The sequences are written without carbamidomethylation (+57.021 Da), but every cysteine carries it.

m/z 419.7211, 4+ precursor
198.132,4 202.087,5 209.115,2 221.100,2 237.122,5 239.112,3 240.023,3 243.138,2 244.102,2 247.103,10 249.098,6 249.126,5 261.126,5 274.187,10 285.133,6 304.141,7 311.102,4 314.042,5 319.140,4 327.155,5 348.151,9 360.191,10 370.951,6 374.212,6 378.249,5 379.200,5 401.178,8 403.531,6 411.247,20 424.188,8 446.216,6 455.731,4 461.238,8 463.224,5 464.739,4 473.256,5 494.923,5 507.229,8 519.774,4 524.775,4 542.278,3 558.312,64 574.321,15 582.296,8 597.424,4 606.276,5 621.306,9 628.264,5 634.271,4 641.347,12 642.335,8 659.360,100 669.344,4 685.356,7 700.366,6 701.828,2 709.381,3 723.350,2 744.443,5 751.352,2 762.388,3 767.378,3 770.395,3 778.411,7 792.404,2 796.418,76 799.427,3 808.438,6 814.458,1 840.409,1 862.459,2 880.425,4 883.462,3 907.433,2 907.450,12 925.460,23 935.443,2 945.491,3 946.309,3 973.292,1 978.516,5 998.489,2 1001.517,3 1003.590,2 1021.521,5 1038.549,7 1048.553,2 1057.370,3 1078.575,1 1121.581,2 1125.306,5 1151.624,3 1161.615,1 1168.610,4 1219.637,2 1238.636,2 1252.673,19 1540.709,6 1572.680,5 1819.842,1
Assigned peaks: [(274.187, "y_2"), (411.247, "y_3"), (558.312, "y_4"), (659.360, "y_5"), (796.418, "y_6"), (925.460, "y_7"), (1038.549, "y_8"), (519.774, "y_8++"), (1151.624, "y_9"), (1252.673, "y_10"), (261.126, "b_2"), (424.188, "b_3"), (641.347, "y_5-H2O"), (642.335, "y_5-NH3"), (778.411, "y_6-H2O"), (907.450, "y_7-H2O"), (1021.521, "y_8-NH3"), (360.191, "b_3-CH4SO"), (461.238, "b_4-CH4SO"), (507.229, "b_4-H2O"), (574.321, "b_5-CH4SO"), (221.100, "internal HT-H2O"), (239.112, "internal HT"), (285.133, "internal FH"), (311.102, "internal M[Oxidation]Y")]
Ranking: {"IM[Oxidation]YTILEHTFHVR": "99%"}
Modified residues: oxidation on M2
Elemental formula: C77H118N20O20S
Calculated monoisotopic mass: 1674.8552 Da
Matched intensity: 59%
Protein: Glycine--tRNA ligase (Gars1, Q9CZD3)
Location: 574-586

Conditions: Biological source: Mus musculus. Sample details: treatment: proximity-dependent biotinylation of Lima1 interactors; extract: anti-biotin antibody enrichment of biotinylated peptides. Protein digestion was performed with trypsin. Measurements were performed with timsTOF Pro as the instrument. Fragment m/z values are singly charged equivalents where a charge could be assigned, and as recorded otherwise.